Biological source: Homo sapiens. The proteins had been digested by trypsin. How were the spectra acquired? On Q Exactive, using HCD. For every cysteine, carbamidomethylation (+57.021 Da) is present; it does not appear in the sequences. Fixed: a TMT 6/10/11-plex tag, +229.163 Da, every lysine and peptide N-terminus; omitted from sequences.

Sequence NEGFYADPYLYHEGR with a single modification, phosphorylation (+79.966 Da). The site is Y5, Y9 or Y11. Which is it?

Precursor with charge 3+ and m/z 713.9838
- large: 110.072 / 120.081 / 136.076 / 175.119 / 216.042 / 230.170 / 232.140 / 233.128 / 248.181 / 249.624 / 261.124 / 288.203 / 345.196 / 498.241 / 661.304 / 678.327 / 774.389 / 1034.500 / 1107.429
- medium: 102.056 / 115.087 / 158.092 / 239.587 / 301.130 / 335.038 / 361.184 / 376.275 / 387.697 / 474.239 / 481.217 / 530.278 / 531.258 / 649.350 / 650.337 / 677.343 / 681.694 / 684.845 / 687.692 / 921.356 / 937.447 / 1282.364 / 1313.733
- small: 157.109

The site of modification is Y5; the peptide is NEGFY[+79.9663]ADPYLYHEGR. On the basis of y7 at 937.447 and y8 at 1034.500, the site that fits is Y5, not Y9. y5 at 661.304, y6 at 774.389 and y8 at 1034.500 will fit Y5 but will not fit Y11.

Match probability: 99%
Peaks accounted for: 216.042: immonium Y(ph), 110.072: immonium H, 230.170: whole tag, 661.304: y5, 136.076: immonium Y, 175.119: y1, 233.128: int. PY-CO, 774.389: y6, 1034.500: y8, 232.140: y2, 498.241: y4, 261.124: int. PY, 120.081: immonium F, 249.624: y4 2+, 677.343: b4, 301.130: int. YH, 361.184: y3, 937.447: y7, 649.350: a4, 530.278: b3, 102.056: immonium E, 481.217: y4-NH3, 387.697: y6 2+, 158.092: y1-NH3, 157.109: y1-H2O